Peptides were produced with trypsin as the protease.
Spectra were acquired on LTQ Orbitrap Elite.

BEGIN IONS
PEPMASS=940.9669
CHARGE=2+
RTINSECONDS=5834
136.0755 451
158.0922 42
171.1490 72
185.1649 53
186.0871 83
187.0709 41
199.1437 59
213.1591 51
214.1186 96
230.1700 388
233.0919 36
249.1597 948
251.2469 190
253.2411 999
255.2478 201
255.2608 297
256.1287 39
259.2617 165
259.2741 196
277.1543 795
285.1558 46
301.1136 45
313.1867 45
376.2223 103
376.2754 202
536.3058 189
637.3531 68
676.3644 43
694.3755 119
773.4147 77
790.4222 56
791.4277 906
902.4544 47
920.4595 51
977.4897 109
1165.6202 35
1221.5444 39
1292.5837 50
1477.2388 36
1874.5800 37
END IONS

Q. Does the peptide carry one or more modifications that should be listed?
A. Yes, this peptide has carbamidomethylation on C14 and a TMT 6/10/11-plex tag on K15.

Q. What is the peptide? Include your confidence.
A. YLVVNADEGEPGTC[Carbamidomethyl]K[TMT6plex]
Assignment confidence: 0.99
Other contenders: none found

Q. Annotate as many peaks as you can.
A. 136.08: Y immonium; 158.09: NA-CO internal; 171.15: VV-CO internal; 185.16: LV-CO internal; 186.09: NA internal; 187.07: AD internal; 199.14: VV internal; 213.16: LV internal; 214.12: VN internal; 230.17: tag ion; 249.16: a2; 256.13: PGT internal; 277.15: b2; 285.16: VNA internal; 301.11: NAD internal; 313.19: VVN internal; 376.22: b3; 376.28: y1; 536.31: y2; 637.35: y3; 676.36: y4-H2O; 694.38: y4; 773.41: y5-H2O; 791.43: y5; 902.45: y6-H2O; 977.49: y7

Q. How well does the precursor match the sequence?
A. Calculation gives m/z 940.9667, hence an error of +0.2 ppm.

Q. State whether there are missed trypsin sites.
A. None present.